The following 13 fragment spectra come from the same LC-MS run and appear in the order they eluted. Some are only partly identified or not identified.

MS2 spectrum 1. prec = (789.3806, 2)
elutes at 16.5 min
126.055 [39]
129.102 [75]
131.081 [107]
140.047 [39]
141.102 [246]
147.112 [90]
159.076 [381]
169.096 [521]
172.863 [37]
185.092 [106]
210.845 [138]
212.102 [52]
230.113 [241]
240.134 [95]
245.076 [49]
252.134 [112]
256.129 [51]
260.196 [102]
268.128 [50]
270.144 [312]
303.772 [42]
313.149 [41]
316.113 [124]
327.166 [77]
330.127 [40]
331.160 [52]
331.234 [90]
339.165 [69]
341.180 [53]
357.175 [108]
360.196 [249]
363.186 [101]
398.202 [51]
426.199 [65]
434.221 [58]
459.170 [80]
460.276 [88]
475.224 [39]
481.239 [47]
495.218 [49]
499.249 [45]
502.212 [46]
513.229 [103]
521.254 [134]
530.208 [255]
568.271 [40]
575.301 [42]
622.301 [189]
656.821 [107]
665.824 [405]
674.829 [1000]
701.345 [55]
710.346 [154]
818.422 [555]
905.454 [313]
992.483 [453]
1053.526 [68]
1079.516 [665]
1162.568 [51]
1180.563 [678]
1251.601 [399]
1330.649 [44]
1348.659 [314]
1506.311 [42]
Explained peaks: 147.11 = y1 | 363.19 = y3 | 434.22 = y4 | 521.25 = y5 | 622.30 = y6 | 818.42 = y8 | 905.45 = y9 | 992.48 = y10 | 1079.52 = y11 | 1180.56 = y12 | 1251.60 = y13 | 1348.66 = y14 | 674.83 = y14(2+) | 710.35 = y15(2+) | 159.08 = b2 | 230.11 = b3 | 327.17 = b4 | 398.20 = b5 | 499.25 = b6 | 129.10 = y1-H2O | 1330.65 = y14-H2O | 665.82 = y14-H2O(2+) | 701.35 = y15-H2O(2+) | 212.10 = b3-H2O | 481.24 = b6-H2O | 568.27 = b7-H2O | 131.08 = a2 | 141.10 = internal AP-CO | 169.10 = internal AP | 185.09 = internal SP | 240.13 = internal AAP | 252.13 = internal PAT-H2O | 270.14 = internal PAT | 341.18 = internal APAT | 357.18 = internal PATS
Proposed peptides:
* SAAPATSSSPVTSASEK: 0.90

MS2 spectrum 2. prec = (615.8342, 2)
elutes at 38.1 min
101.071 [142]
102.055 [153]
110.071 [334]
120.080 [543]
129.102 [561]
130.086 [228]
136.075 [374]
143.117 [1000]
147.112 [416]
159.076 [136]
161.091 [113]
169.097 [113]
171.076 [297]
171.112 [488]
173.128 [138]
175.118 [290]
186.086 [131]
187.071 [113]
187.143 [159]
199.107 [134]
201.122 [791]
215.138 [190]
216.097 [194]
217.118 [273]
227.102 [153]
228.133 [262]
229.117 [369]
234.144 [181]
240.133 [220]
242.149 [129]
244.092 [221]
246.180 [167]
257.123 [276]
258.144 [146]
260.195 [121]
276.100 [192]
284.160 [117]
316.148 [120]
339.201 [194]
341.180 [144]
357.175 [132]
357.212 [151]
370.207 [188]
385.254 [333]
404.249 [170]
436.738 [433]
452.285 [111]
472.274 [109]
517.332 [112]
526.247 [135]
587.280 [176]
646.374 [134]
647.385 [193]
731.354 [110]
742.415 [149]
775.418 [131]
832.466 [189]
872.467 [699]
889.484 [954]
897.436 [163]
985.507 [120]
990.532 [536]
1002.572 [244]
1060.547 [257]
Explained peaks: 147.11 = y1 | 234.14 = y2 | 404.25 = y4 | 517.33 = y5 | 646.37 = y6 | 775.42 = y7 | 872.47 = y8 | 436.74 = y8(2+) | 1060.55 = y10 | 171.11 = b2 | 258.14 = b3 | 129.10 = y1-H2O | 130.09 = y1-NH3 | 217.12 = y2-NH3 | 240.13 = b3-H2O | 341.18 = b4-H2O | 143.12 = a2 | 526.25 = internal PEELG | 102.06 = E immonium
Proposed peptides:
* GISTPEELGISK: 0.99

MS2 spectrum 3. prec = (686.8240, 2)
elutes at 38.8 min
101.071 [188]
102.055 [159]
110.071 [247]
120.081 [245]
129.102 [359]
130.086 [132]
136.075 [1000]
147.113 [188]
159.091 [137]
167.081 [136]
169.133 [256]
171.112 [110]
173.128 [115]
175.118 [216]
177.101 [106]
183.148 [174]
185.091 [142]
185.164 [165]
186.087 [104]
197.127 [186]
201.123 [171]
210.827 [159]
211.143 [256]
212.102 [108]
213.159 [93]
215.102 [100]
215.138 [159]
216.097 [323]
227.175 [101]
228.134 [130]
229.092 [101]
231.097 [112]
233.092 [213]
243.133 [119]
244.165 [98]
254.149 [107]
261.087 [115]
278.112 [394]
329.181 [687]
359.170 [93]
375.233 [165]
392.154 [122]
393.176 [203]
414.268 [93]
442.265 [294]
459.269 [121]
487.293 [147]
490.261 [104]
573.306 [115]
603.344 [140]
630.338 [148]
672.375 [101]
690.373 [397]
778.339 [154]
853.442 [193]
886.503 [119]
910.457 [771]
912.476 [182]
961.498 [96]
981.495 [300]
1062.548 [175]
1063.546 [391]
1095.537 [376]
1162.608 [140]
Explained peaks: 175.12 = y1 | 375.23 = y3 | 490.26 = y4 | 603.34 = y5 | 690.37 = y6 | 853.44 = y7 | 910.46 = y8 | 981.50 = y9 | 1095.54 = y10 | 278.11 = b2 | 392.15 = b3 | 261.09 = b2-NH3 | 136.08 = Y immonium
Proposed peptides:
* YNNAGYSLDLSR: 0.90

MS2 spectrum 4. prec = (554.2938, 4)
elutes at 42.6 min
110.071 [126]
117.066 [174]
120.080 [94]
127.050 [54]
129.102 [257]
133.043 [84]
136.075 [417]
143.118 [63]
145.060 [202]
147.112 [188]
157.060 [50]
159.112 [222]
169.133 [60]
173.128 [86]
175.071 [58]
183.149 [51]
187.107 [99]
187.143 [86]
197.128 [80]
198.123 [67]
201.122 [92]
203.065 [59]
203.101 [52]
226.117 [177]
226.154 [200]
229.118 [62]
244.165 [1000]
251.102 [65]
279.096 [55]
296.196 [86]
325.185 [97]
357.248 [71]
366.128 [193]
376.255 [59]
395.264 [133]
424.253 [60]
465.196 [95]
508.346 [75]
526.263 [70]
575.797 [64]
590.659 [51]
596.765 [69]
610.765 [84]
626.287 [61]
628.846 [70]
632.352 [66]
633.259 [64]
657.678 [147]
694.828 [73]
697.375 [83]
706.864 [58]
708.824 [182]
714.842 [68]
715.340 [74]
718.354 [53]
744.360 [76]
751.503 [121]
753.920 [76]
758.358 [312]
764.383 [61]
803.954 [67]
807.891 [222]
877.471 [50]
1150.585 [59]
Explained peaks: 147.11 = y1 | 244.17 = y2 | 357.25 = y3 | 751.50 = y7 | 376.26 = y7(2+) | 628.85 = y11(2+) | 697.38 = y12(2+) | 753.92 = y13(2+) | 145.06 = b2 | 129.10 = y1-H2O | 226.15 = y2-H2O | 127.05 = b2-H2O | 226.12 = b3-H2O | 117.07 = a2 | 296.20 = internal PVV | 366.13 = internal SDY | 395.26 = internal PVVV | 465.20 = internal VSDY | 508.35 = internal PVVVI | 110.07 = H immonium | 133.04 = C(cam) immonium | 136.08 = Y immonium
Proposed peptides:
* GSVSDYVIHHAHC[Carbamidomethyl]PVVVIPK: 0.90

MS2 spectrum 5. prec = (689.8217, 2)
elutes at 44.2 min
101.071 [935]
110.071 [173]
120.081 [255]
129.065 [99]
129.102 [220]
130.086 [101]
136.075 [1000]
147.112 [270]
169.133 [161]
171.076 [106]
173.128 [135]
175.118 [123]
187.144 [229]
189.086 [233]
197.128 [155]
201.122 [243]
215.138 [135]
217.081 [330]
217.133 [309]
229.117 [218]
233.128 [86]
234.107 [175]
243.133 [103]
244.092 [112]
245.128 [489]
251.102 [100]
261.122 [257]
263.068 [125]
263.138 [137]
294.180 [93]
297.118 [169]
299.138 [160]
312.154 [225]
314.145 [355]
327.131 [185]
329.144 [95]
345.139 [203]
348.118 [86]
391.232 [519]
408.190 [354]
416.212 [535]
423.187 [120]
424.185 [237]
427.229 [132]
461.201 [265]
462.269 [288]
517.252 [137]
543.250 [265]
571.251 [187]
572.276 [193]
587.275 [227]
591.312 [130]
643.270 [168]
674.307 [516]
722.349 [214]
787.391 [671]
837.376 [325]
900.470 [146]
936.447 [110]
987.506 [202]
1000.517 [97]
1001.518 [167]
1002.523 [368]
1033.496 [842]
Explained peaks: 147.11 = y1 | 294.18 = y2 | 391.23 = y3 | 462.27 = y4 | 591.31 = y5 | 722.35 = y6 | 837.38 = y7 | 936.45 = y8 | 1033.50 = y9 | 517.25 = y9(2+) | 217.08 = b2 | 345.14 = b3 | 129.10 = y1-H2O | 130.09 = y1-NH3 | 572.28 = y10-H2O(2+) | 327.13 = b3-H2O | 424.19 = b4-H2O | 189.09 = a2 | 312.15 = internal PVD | 643.27 = internal PVDMEA | 101.07 = Q immonium | 120.08 = F immonium
Proposed peptides:
* TDQPVDMEAPFK with an M+1 precursor: 0.99

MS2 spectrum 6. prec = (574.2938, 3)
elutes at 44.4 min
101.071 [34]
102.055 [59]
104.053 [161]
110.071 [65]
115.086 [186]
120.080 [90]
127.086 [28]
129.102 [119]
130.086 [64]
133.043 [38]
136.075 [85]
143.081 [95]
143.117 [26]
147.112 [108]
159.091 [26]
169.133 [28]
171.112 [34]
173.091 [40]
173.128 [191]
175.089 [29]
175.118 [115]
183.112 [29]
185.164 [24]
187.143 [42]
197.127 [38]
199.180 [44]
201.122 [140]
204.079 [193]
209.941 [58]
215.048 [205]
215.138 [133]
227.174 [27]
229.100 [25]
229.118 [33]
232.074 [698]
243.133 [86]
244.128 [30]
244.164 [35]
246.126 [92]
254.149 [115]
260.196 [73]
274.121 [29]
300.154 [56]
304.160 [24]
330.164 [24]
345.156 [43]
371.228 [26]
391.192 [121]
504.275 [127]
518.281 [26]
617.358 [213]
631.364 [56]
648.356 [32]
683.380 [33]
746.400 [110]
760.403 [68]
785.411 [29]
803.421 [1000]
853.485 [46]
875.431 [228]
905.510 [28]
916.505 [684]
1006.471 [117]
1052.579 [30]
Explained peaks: 147.11 = y1 | 260.20 = y2 | 518.28 = y4 | 631.36 = y5 | 760.40 = y6 | 875.43 = y7 | 1006.47 = y8 | 129.10 = y1-H2O | 130.09 = y1-NH3 | 371.23 = y3-H2O | 102.06 = a1 | 173.09 = a2 | 104.05 = M immonium
Proposed peptides:
* EAELKAAMDELEELK with an M+2 precursor: 0.90

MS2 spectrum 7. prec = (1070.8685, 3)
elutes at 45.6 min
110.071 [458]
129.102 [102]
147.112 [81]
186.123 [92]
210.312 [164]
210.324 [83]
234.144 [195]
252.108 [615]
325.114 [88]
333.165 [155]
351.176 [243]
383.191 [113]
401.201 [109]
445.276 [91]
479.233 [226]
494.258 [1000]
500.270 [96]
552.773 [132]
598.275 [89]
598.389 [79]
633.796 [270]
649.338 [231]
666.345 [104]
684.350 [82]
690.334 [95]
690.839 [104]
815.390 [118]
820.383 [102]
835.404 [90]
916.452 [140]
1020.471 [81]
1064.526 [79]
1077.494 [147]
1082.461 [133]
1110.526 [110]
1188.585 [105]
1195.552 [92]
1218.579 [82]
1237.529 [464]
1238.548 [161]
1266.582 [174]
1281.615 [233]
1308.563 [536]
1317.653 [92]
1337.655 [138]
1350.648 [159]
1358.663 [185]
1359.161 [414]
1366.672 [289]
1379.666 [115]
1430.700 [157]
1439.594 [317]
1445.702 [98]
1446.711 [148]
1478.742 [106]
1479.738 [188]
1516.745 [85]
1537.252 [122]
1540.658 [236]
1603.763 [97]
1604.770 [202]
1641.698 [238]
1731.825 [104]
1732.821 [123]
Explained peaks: 147.11 = y1 | 234.14 = y2 | 494.26 = y4 | 820.38 = y7 | 1218.58 = y10 | 1317.65 = y11 | 1445.70 = y13 | 1516.75 = y14 | 1603.76 = y15 | 1732.82 = y16 | 916.45 = y17(2+) | 1188.59 = y22(2+) | 1281.62 = y24(2+) | 1366.67 = y26(2+) | 1430.70 = y27(2+) | 1537.25 = y29(2+) | 252.11 = b2 | 351.18 = b3 | 479.23 = b4 | 649.34 = b6 | 835.40 = b8 | 1082.46 = b10 | 1195.55 = b11 | 598.28 = b11(2+) | 1266.58 = b12 | 633.80 = b12(2+) | 1379.67 = b13 | 690.33 = b13(2+) | 1478.74 = b14 | 1359.16 = b26(2+) | 129.10 = y1-H2O | 333.17 = b3-H2O | 1350.65 = b26-NH3(2+) | 110.07 = H immonium | 690.84 = b13(2+) isotope | 1446.71 = y13 isotope | 1479.74 = b14 isotope
Proposed peptides:
* HNVQGLGESC[Carbamidomethyl]IALVQ[Deamidated]SAGAVQNRPNDPYSK: 0.80

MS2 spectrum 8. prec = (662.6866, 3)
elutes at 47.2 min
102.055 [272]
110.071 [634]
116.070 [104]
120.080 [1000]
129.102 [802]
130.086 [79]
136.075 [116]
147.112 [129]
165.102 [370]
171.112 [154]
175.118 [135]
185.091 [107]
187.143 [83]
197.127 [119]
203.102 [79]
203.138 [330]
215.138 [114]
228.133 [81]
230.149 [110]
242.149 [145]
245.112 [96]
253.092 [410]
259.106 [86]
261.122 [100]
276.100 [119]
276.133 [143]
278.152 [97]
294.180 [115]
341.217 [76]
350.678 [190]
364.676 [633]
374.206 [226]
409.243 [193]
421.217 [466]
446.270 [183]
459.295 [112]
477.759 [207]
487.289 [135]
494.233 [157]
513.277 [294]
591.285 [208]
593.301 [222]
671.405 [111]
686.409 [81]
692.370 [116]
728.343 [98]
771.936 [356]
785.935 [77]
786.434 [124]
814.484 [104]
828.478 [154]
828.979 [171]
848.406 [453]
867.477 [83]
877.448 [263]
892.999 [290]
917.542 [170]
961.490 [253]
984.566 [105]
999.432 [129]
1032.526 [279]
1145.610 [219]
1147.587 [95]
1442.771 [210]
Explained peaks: 175.12 = y1 | 446.27 = y4 | 848.41 = y8 | 961.49 = y9 | 1032.53 = y10 | 1145.61 = y11 | 867.48 = y16(2+) | 253.09 = b2 | 591.29 = b5 | 728.34 = b6 | 364.68 = b6(2+) | 421.22 = b7(2+) | 477.76 = b8(2+) | 513.28 = b9(2+) | 242.15 = internal AIG | 102.06 = E immonium | 110.07 = H immonium
Proposed peptides:
* HDPQLHLLAIGTEDGTLR: 0.99

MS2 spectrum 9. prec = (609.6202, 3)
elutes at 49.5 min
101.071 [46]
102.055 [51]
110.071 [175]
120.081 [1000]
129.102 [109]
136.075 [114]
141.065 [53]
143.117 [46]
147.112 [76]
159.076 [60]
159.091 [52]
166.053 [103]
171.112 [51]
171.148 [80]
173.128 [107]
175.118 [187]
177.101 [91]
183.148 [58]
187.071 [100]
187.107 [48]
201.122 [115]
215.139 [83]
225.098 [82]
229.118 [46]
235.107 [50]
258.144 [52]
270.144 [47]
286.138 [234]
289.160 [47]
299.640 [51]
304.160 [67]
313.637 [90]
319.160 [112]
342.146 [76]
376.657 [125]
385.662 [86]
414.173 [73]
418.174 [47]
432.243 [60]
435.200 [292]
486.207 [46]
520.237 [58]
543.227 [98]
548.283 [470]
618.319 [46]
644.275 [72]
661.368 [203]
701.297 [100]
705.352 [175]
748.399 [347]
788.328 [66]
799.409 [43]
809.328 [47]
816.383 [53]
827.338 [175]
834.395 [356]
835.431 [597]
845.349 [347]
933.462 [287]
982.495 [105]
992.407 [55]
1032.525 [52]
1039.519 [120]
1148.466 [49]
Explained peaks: 175.12 = y1 | 304.16 = y2 | 435.20 = y3 | 548.28 = y4 | 661.37 = y5 | 748.40 = y6 | 835.43 = y7 | 982.50 = y8 | 1039.52 = y9 | 225.10 = b2 | 486.21 = b5 | 543.23 = b6 | 644.28 = b7 | 701.30 = b8 | 788.33 = b9 | 845.35 = b10 | 418.17 = y3-NH3 | 313.64 = b7-H2O(2+) | 342.15 = b8-H2O(2+) | 385.66 = b9-H2O(2+) | 827.34 = b10-H2O | 414.17 = b10-H2O(2+) | 1148.47 = b13-H2O | 141.07 = internal GT-H2O | 159.08 = internal GT | 173.13 = internal SL-CO | 201.12 = internal SL | 235.11 = internal SF | 102.06 = E immonium | 110.07 = H immonium | 120.08 = F immonium
Proposed peptides:
* HSFGGGTGSGFSSLLMER: 0.99

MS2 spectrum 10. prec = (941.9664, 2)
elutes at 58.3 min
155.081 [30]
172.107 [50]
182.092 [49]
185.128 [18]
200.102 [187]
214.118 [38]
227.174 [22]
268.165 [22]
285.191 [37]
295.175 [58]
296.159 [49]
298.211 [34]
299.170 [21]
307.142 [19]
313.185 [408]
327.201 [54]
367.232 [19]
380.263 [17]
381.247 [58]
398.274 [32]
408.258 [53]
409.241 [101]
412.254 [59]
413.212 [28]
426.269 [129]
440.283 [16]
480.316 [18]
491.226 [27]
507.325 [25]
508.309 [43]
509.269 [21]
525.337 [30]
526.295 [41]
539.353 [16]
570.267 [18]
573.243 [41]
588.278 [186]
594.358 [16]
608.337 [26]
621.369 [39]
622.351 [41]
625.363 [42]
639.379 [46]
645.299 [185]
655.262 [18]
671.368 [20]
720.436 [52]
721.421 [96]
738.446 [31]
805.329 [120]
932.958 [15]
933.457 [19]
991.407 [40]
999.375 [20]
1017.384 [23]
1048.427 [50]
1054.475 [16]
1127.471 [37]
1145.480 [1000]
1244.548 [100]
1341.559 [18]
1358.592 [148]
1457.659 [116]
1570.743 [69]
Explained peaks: 307.14 = y2 | 491.23 = y4 | 588.28 = y5 | 645.30 = y6 | 805.33 = y7 | 991.41 = y8 | 1048.43 = y9 | 1145.48 = y10 | 573.24 = y10(2+) | 1244.55 = y11 | 1358.59 = y12 | 1457.66 = y13 | 1570.74 = y14 | 200.10 = b2 | 313.19 = b3 | 426.27 = b4 | 525.34 = b5 | 639.38 = b6 | 738.45 = b7 | 570.27 = y5-H2O | 1127.47 = y10-H2O | 1341.56 = y12-NH3 | 182.09 = b2-H2O | 295.18 = b3-H2O | 296.16 = b3-NH3 | 408.26 = b4-H2O | 409.24 = b4-NH3 | 507.33 = b5-H2O | 508.31 = b5-NH3 | 621.37 = b6-H2O | 622.35 = b6-NH3 | 720.44 = b7-H2O | 721.42 = b7-NH3 | 172.11 = a2 | 285.19 = a3 | 398.27 = a4 | 932.96 = precursor-H2O(2+) | 933.46 = precursor-NH3(2+) | 155.08 = internal PG | 185.13 = internal AI | 214.12 = internal VN | 227.17 = internal II | 298.21 = internal AII | 327.20 = internal IVN | 440.28 = internal IIVN | 655.26 = internal PGWC[Carbamidomethyl]GP
Proposed peptides:
* QAIIVNVPGWC[Carbamidomethyl]GPPSC[Carbamidomethyl]K: 0.99

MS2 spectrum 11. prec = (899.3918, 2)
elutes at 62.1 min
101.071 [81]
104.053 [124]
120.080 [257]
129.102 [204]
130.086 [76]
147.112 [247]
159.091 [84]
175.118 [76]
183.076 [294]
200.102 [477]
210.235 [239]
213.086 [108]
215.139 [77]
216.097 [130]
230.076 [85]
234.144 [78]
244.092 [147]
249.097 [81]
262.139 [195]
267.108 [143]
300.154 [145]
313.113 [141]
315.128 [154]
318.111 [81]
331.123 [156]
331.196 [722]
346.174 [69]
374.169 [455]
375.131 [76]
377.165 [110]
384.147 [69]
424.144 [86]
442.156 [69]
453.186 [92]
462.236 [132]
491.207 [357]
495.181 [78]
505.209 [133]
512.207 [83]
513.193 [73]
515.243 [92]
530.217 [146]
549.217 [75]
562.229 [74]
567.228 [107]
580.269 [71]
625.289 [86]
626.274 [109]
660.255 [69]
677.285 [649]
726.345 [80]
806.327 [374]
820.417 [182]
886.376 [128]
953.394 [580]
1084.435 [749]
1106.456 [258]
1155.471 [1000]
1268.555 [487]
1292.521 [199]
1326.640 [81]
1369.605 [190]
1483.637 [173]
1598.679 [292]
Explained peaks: 147.11 = y1 | 262.14 = y2 | 377.17 = y3 | 491.21 = y4 | 677.29 = y5 | 806.33 = y6 | 953.39 = y7 | 1084.44 = y8 | 1155.47 = y9 | 1268.56 = y10 | 1369.61 = y11 | 1483.64 = y12 | 1598.68 = y13 | 200.10 = b2 | 315.13 = b3 | 530.22 = b5 | 129.10 = y1-H2O | 130.09 = y1-NH3 | 660.26 = y5-NH3 | 183.08 = b2-NH3 | 512.21 = b5-H2O | 513.19 = b5-NH3 | 625.29 = b6-H2O | 626.27 = b6-NH3 | 215.14 = internal TL | 216.10 = internal NT | 230.08 = internal DN | 244.09 = internal QD | 313.11 = internal DNT-H2O | 331.12 = internal DNT | 101.07 = Q immonium | 104.05 = M immonium | 120.08 = F immonium | 159.09 = W immonium
Proposed peptides:
* AQDNTLAMFEWNDDK: 0.99

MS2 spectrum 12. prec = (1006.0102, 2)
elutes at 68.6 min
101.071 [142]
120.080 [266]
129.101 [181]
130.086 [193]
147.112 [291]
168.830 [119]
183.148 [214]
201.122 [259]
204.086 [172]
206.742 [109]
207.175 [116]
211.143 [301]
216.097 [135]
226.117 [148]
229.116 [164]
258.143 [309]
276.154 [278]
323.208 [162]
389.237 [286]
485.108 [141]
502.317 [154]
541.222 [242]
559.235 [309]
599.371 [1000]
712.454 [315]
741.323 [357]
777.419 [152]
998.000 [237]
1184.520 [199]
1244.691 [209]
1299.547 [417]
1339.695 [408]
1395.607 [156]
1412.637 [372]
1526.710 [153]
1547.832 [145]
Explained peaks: 147.11 = y1 | 276.15 = y2 | 389.24 = y3 | 502.32 = y4 | 599.37 = y5 | 712.45 = y6 | 1339.70 = y12 | 777.42 = y14(2+) | 229.12 = b2 | 559.24 = b5 | 1184.52 = b11 | 1299.55 = b12 | 1412.64 = b13 | 129.10 = y1-H2O | 130.09 = y1-NH3 | 258.14 = y2-H2O | 541.22 = b5-H2O | 1395.61 = b13-NH3 | 201.12 = a2 | 183.15 = internal IP-CO | 211.14 = internal IP | 216.10 = internal NT | 120.08 = F immonium
Proposed peptides:
* DLDNTIGGHNFDIPLLEK: 0.99

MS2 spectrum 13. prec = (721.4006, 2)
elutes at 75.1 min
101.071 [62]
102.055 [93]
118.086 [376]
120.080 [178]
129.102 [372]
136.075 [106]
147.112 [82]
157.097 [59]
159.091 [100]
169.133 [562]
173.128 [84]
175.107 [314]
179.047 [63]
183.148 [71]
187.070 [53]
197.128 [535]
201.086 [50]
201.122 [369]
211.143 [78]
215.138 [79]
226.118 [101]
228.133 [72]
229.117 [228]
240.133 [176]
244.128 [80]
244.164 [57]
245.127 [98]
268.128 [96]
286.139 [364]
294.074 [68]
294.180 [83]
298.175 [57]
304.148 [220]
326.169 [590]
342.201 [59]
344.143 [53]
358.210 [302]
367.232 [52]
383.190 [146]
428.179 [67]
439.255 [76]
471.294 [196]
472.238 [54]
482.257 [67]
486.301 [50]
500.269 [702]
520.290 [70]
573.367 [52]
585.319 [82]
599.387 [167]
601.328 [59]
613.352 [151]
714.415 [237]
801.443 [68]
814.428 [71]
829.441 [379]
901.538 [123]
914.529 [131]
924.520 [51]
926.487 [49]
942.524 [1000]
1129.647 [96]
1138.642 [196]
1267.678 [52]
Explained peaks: 118.09 = y1 | 175.11 = y2 | 304.15 = y3 | 500.27 = y5 | 613.35 = y6 | 229.12 = b2 | 344.14 = b3 | 472.24 = b4 | 829.44 = b7 | 942.52 = b8 | 520.29 = b9(2+) | 1138.64 = b10 | 1267.68 = b11 | 157.10 = y2-H2O | 286.14 = y3-H2O | 482.26 = y5-H2O | 924.52 = b8-H2O | 201.12 = a2 | 801.44 = a7 | 914.53 = a8 | 169.13 = internal PV-CO | 183.15 = internal LP-CO | 187.07 = internal EG | 197.13 = internal PV | 211.14 = internal LP | 244.13 = internal DK | 245.13 = internal PF | 326.17 = internal PVE | 358.21 = internal PFL | 383.19 = internal PVEG | 439.26 = internal LPVE | 471.29 = internal PFLL | 486.30 = internal KPFL | 102.06 = E immonium | 120.08 = F immonium
Proposed peptides:
* DLDKPFLLPVEGV: 0.99

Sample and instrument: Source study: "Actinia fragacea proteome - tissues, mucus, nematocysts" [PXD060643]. The sample comes from Actinia fragacea. Experimental condition: extract: SDT buffer protein extract, trypsin digest. Protease for the digest: trypsin. Mass spectrometer used: Q Exactive HF.